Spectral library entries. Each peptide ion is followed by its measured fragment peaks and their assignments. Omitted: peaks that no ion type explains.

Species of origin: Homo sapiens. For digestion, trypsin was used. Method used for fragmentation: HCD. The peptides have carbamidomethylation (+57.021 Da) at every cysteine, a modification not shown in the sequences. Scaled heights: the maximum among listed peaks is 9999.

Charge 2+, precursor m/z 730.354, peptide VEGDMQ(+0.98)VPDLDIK
m/z=102.0555 intensity=1684 assignment=immonium E
m/z=104.0536 intensity=726 assignment=immonium M
m/z=129.1026 intensity=1609 assignment=y1-H2O
m/z=130.0866 intensity=1211 assignment=y1-NH3
m/z=147.1130 intensity=1810 assignment=y1
m/z=159.0767 intensity=1439 assignment=int EG-CO
m/z=187.0717 intensity=1317 assignment=int EG
m/z=201.1237 intensity=8944 assignment=a2
m/z=213.0869 intensity=749 assignment=int PD
m/z=229.1187 intensity=5898 assignment=b2
m/z=260.1970 intensity=1546 assignment=y2
m/z=261.0907 intensity=769 assignment=int MQ(+0.98)
m/z=286.1401 intensity=1069 assignment=b3
m/z=302.0984 intensity=1085 assignment=int EGD
m/z=312.1561 intensity=903 assignment=int VPD
m/z=360.1595 intensity=703 assignment=int MQ(+0.98)V
m/z=401.1670 intensity=1639 assignment=b4
m/z=433.1391 intensity=1164 assignment=int EGDM
m/z=441.1982 intensity=2849 assignment=int Q(+0.98)VPD
m/z=488.3103 intensity=1396 assignment=y4
m/z=532.2065 intensity=803 assignment=b5
m/z=554.2828 intensity=1147 assignment=int PDLDI
m/z=661.2511 intensity=1205 assignment=b6
m/z=700.3886 intensity=9999 assignment=y6
m/z=799.4574 intensity=3154 assignment=y7
m/z=928.4971 intensity=2407 assignment=y8
m/z=1059.5394 intensity=2038 assignment=y9
m/z=1174.5609 intensity=835 assignment=y10
m/z=1231.5897 intensity=4589 assignment=y11
m/z=1360.6283 intensity=717 assignment=y12
Conf.: secure

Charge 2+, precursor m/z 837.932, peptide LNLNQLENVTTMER
m/z=175.1199 intensity=1451 assignment=y1
m/z=200.1404 intensity=1100 assignment=a2
m/z=211.1085 intensity=1161 assignment=b2-NH3
m/z=228.1353 intensity=9423 assignment=b2
m/z=243.1095 intensity=914 assignment=int NQ
m/z=304.1628 intensity=1218 assignment=y2
m/z=341.2197 intensity=1616 assignment=b3
m/z=342.1779 intensity=519 assignment=int NLN
m/z=356.1935 intensity=1249 assignment=int LNQ
m/z=435.2027 intensity=1365 assignment=y3
m/z=438.2377 intensity=644 assignment=b4-NH3
m/z=455.2631 intensity=1340 assignment=b4
m/z=469.2784 intensity=237 assignment=int LNQL
m/z=470.2381 intensity=482 assignment=int NLNQ
m/z=536.2532 intensity=2087 assignment=y4
m/z=566.2944 intensity=1572 assignment=b5-NH3
m/z=583.3230 intensity=1656 assignment=b5
m/z=601.7941 intensity=568 assignment=y10-H2O^2
m/z=637.3004 intensity=6049 assignment=y5
m/z=679.3810 intensity=675 assignment=b6-NH3
m/z=696.4086 intensity=239 assignment=b6
m/z=736.3685 intensity=2130 assignment=y6
m/z=808.4287 intensity=383 assignment=b7-NH3
m/z=828.9236 intensity=223 assignment=p-H2O^2
m/z=829.4228 intensity=449 assignment=p-NH3^2
m/z=833.3843 intensity=228 assignment=y7-NH3
m/z=850.4123 intensity=5429 assignment=y7
m/z=961.4446 intensity=860 assignment=y8-H2O
m/z=962.4248 intensity=721 assignment=y8-NH3
m/z=979.4550 intensity=9999 assignment=y8
m/z=1021.5270 intensity=225 assignment=b9-NH3
m/z=1092.5402 intensity=7607 assignment=y9
m/z=1203.5704 intensity=1021 assignment=y10-NH3
m/z=1220.5992 intensity=3242 assignment=y10
m/z=1317.6138 intensity=933 assignment=y11-NH3
m/z=1334.6377 intensity=3471 assignment=y11
m/z=1447.7263 intensity=940 assignment=y12
Conf.: secure

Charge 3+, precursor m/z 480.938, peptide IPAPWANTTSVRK
m/z=129.1024 intensity=1392 assignment=y1-H2O
m/z=130.0864 intensity=711 assignment=y1-NH3
m/z=141.1022 intensity=2291 assignment=int PA-CO
m/z=147.1128 intensity=2482 assignment=y1
m/z=159.0912 intensity=462 assignment=immonium W
m/z=169.0972 intensity=2452 assignment=int PA
m/z=183.1492 intensity=794 assignment=a2
m/z=211.1438 intensity=1111 assignment=b2
m/z=256.1446 intensity=879 assignment=int PW-CO
m/z=282.1813 intensity=474 assignment=b3
m/z=284.1391 intensity=1709 assignment=int PW
m/z=346.2076 intensity=287 assignment=y6^2
m/z=355.1767 intensity=1115 assignment=int APW
m/z=361.2204 intensity=410 assignment=b4-H2O
m/z=387.2126 intensity=1577 assignment=y10^3
m/z=402.2805 intensity=388 assignment=y3
m/z=403.2284 intensity=378 assignment=y7^2
m/z=443.2415 intensity=1366 assignment=y12^3
m/z=452.2273 intensity=323 assignment=int PAPW
m/z=469.2175 intensity=374 assignment=int PWAN
m/z=489.3142 intensity=2518 assignment=y4
m/z=523.2717 intensity=768 assignment=y9-NH3^2
m/z=531.7887 intensity=941 assignment=y9^2
m/z=571.3097 intensity=1312 assignment=y10-H2O^2
m/z=571.8065 intensity=1811 assignment=y10-NH3^2
m/z=580.3148 intensity=9999 assignment=y10^2
m/z=590.3618 intensity=2246 assignment=y5
m/z=606.8306 intensity=377 assignment=y11-H2O^2
m/z=607.3237 intensity=347 assignment=y11-NH3^2
m/z=607.8252 intensity=511 assignment=y11-NH3^2 M+1
m/z=615.8331 intensity=2507 assignment=y11^2
m/z=636.3539 intensity=432 assignment=b6
m/z=664.3596 intensity=2092 assignment=y12^2
m/z=691.4126 intensity=1248 assignment=y6
m/z=750.3953 intensity=524 assignment=b7
m/z=805.4518 intensity=1411 assignment=y7
m/z=859.4615 intensity=441 assignment=y8-NH3
m/z=876.4883 intensity=1929 assignment=y8
m/z=1062.5734 intensity=729 assignment=y9
m/z=1159.6155 intensity=556 assignment=y10
Conf.: secure

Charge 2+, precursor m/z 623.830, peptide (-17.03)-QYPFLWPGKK
m/z=120.0809 intensity=1206 assignment=immonium F
m/z=129.1023 intensity=2311 assignment=y1-H2O
m/z=130.0863 intensity=1148 assignment=y1-NH3
m/z=136.0757 intensity=1488 assignment=immonium Y
m/z=147.1130 intensity=1927 assignment=y1
m/z=159.0913 intensity=857 assignment=immonium W
m/z=186.1234 intensity=292 assignment=int GK
m/z=217.1335 intensity=4089 assignment=int PF-CO
m/z=245.1286 intensity=2954 assignment=int PF
m/z=247.1078 intensity=1926 assignment=a2
m/z=275.2062 intensity=552 assignment=y2
m/z=283.1759 intensity=2250 assignment=int PGK
m/z=332.2272 intensity=667 assignment=y3
m/z=358.2117 intensity=2020 assignment=int PFL
m/z=372.1551 intensity=4768 assignment=b3
m/z=411.2678 intensity=819 assignment=y4-H2O
m/z=429.2815 intensity=9999 assignment=y4
m/z=486.7867 intensity=7856 assignment=y8^2
m/z=491.2263 intensity=2453 assignment=a4
m/z=519.2242 intensity=4047 assignment=b4
m/z=615.3613 intensity=6972 assignment=y5
m/z=632.3079 intensity=1103 assignment=b5
m/z=728.4443 intensity=4299 assignment=y6
m/z=818.3907 intensity=1002 assignment=b6
m/z=875.5126 intensity=3457 assignment=y7
m/z=972.5645 intensity=1131 assignment=y8
Conf.: probable